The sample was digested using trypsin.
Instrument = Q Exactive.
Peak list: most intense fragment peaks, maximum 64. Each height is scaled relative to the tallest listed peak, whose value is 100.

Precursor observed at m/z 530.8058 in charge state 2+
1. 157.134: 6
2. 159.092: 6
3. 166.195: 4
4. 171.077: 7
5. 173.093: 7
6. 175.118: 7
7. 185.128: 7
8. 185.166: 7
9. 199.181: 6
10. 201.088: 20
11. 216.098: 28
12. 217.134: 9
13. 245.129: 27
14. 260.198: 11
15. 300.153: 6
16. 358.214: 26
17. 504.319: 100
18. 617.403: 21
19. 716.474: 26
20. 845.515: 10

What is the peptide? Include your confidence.
SGAEVIPFIK (0.99)

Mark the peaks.
173.093  AE-CO internal
201.088  AE internal
216.098  b3
217.134  PF-CO internal
245.129  PF internal
260.198  y2
358.214  IPF internal
504.319  y4
617.403  y5
716.474  y6
845.515  y7

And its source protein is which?
ADP,ATP carrier protein (NTT1, B7GAX8, Phaeodactylum tricornutum), residues 166 to 175; the same sequence is also encoded elsewhere (other genes: 3).